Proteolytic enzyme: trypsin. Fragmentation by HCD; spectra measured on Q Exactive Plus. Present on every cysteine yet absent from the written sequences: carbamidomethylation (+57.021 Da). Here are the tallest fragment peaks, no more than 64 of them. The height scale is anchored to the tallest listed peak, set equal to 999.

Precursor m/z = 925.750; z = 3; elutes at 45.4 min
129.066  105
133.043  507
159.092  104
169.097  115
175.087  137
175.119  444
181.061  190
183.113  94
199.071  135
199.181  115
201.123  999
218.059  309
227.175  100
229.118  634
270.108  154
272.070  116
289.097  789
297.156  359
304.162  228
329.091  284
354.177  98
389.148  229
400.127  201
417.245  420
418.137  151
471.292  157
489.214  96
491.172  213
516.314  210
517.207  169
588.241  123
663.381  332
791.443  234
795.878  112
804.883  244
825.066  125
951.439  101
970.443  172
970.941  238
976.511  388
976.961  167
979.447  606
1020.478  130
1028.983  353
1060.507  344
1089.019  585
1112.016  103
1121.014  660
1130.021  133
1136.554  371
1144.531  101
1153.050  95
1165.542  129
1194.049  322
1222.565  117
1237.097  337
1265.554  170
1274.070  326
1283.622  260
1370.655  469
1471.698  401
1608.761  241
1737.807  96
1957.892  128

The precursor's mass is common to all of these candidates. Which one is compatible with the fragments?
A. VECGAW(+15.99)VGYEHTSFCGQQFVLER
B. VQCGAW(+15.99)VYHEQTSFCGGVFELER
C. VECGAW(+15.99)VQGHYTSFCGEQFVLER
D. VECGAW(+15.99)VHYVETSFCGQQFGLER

The answer is A, VECGAW(+15.99)VGYEHTSFCGQQFVLER.

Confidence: very likely
Peak labels:
201.12	a_2
289.10	CGA internal
1121.01	y_18-H2O²⁺
229.12	b_2
979.45	y_16²⁺
133.04	immonium C(cam)
1370.66	y_11
175.12	y_1
417.25	y_3
1471.70	y_12
1136.55	y_9
1028.98	y_17²⁺
663.38	y_5
1274.07	y_21²⁺
1194.05	y_20²⁺
218.06	CG internal
1283.62	y_10
804.88	y_13²⁺
1608.76	y_13
970.94	y_16-NH3²⁺
791.44	y_6
389.15	b_3
304.16	y_2
491.17	CGAW(+15.99) internal
516.31	y_4
970.44	y_16-H2O²⁺
1265.55	y_21-NH3²⁺
517.21	b_5
418.14	ECGA internal
1130.02	y_18²⁺
1020.48	y_17-NH3²⁺
1165.54	y_19²⁺
1957.89	y_16
795.88	y_13-H2O²⁺
129.07	GA internal
159.09	immonium W
1737.81	y_14
489.21	a_5